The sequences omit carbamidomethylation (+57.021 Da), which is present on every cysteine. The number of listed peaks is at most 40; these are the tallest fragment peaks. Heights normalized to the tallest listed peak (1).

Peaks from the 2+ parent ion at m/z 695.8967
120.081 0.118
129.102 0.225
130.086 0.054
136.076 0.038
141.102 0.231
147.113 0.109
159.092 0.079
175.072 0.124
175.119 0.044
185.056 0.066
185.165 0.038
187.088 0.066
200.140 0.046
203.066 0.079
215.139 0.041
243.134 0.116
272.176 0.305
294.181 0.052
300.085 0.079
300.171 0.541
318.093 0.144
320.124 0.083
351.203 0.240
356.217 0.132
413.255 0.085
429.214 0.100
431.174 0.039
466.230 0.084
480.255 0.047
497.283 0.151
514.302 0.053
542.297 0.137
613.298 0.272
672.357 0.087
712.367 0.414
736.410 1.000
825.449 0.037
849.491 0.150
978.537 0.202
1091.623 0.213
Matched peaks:
* 175.12 = y1
* 497.28 = y5
* 736.41 = y8
* 849.49 = y9
* 978.54 = y10
* 1091.62 = y11
* 300.17 = b2
* 413.26 = b3
* 542.30 = b4
* 480.26 = y5-NH3
* 272.18 = a2
* 514.30 = a4
* 215.14 = int(IE-CO)
* 243.13 = int(IE)
* 356.22 = int(IEL)
* 429.21 = int(WIE)
* 159.09 = immonium W
Proposed peptide: IWIELPAAPGPAR (confident)
PTMs: none
Monoisotopic mass: 1389.7769 Da
Precursor error: +1.4 ppm
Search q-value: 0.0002
Protein: Kelch domain-containing protein (BJF96_g7281, A0A2J8BXE7)
Taxon: Verticillium dahliae
Observed mass: 1389.779 Da
Order not fixed by the main ion series: I1-W2, P6-A8, P9-A12

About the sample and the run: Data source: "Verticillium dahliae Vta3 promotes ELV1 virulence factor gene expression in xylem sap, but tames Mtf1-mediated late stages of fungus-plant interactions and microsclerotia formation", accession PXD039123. Biological source: Verticillium dahliae JR2. Mycelium grown 5 days in potato dextrose medium; protein extraction, GFP-Trap agarose pull-down, chloroform-methanol extraction, trypsin digest with RapiGest, StageTip cleanup; nanoLC-MS/MS on Q Exactive HF (HCD), MaxQuant/Perseus label-free analysis. Experimental condition: strain: JR2; material: mycelium; medium: potato dextrose medium; time: 5 days growth; extract: GFP-Trap pull-down eluate. Proteolysis: trypsin. The mass spectrometer used for acquisition was Q Exactive HF. Note that fragments of known charge are reported as if singly charged.